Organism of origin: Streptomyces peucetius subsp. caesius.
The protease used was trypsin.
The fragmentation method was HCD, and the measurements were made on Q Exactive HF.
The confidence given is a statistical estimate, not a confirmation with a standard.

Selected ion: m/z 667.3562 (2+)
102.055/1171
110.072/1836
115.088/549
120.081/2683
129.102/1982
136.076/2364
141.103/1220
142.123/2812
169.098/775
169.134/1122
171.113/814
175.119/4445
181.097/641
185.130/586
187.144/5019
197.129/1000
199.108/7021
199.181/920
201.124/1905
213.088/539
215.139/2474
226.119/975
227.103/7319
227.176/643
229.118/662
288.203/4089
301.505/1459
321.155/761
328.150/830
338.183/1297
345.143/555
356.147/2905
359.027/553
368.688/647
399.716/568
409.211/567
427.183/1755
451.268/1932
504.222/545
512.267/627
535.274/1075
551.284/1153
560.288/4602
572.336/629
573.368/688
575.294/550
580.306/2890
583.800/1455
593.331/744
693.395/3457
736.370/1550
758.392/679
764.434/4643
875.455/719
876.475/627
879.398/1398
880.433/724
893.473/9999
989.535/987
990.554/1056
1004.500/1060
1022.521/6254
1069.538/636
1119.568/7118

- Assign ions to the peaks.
  175.119 → y1
338.183 → y2
451.268 → y3
580.306 → y4
693.395 → y5
764.434 → y6
893.473 → y7
1022.521 → y8
1119.568 → y9
560.288 → y9^2+
215.139 → b2
321.155 → y2-NH3
875.455 → y7-H2O
1004.500 → y8-H2O
551.284 → y9-H2O^2+
197.129 → b2-H2O
187.144 → a2
171.113 → int(TP-CO)
181.097 → int(TP-H2O)
185.130 → int(AL)
199.108 → int(TP)
227.103 → int(PE)
328.150 → int(TPE)
356.147 → int(PEE)
427.183 → int(PEEA)
102.055 → immonium E
136.076 → immonium Y

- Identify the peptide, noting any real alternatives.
  * ITPEEALELYR 99%

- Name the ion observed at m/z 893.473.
  At m/z 893.473 the ion is y7, which denotes the last 7 residues (EALELYR), charge 1+.

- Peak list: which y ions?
  y1, y2, y3, y4, y5, y6, y7, y8 and y9.

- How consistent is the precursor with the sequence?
  The m/z should be 667.3535 in theory, so the error is +4.0 ppm.